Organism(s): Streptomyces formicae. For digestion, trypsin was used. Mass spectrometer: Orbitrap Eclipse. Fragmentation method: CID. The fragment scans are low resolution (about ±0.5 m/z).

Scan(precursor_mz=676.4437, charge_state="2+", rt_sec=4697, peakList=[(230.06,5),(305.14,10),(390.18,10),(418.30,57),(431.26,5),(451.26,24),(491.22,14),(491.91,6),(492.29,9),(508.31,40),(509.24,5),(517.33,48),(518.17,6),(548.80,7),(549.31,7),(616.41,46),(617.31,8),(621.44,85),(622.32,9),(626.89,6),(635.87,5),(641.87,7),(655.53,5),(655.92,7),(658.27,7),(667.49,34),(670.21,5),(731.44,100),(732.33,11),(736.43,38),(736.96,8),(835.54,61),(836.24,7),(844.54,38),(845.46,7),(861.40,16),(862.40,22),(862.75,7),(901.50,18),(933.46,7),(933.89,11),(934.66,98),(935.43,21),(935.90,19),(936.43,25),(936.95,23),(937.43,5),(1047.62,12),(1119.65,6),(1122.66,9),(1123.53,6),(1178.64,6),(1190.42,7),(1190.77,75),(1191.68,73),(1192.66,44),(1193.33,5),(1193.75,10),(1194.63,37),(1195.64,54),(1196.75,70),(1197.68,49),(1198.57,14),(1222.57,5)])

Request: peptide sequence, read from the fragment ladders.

For precursor m/z 676.4437 and charge 2+: neutral mass 1350.873 Da.

y series (read from the C-terminus; start 19.018, water plus a proton):
y1 451.26: +432.24 = K(+304.21)
y2 508.31: +57.05 = G
y3 621.44: +113.13 = L/I
y4 736.43: +114.99 = D
y5 835.54: +99.11 = V
y6 934.66: +99.12 = V
MH+ exceeds the last y ion by 417.22, corresponding to L/I with the terminal +304.21

For the b series, read from the N-terminus and start from a proton (1.007):
b1 418.30: +417.29 = L/I with the terminal +304.21
b2 517.33: +99.03 = V
b3 616.41: +99.08 = V
b4 731.44: +115.03 = D
b5 844.54: +113.10 = L/I
b6 901.50: +56.96 = G
The last b ion falls 432.37 short of MH+ minus water, which corresponds to K(+304.21)

Peptide match (tmtpro)-LVVDLGK(tmtpro); calc. mass 1350.873 Da. These steps cannot tell L from I.

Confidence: confident, 99%
Interpreted peaks:
- a1, 390.18
- b1, 418.30
- y1, 451.26
- y2-NH3, 491.22
- y2, 508.31
- y2 13C, 509.24
- b2, 517.33
- b2 13C, 518.17
- b3, 616.41
- b3 13C, 617.31
- y3, 621.44
- y3 13C, 622.32
- precursor-H2O++, 667.49
- b4, 731.44
- b4 13C, 732.33
- y4, 736.43
- y5, 835.54
- b5, 844.54
- b5 13C, 845.46
- b6, 901.50
- y6, 934.66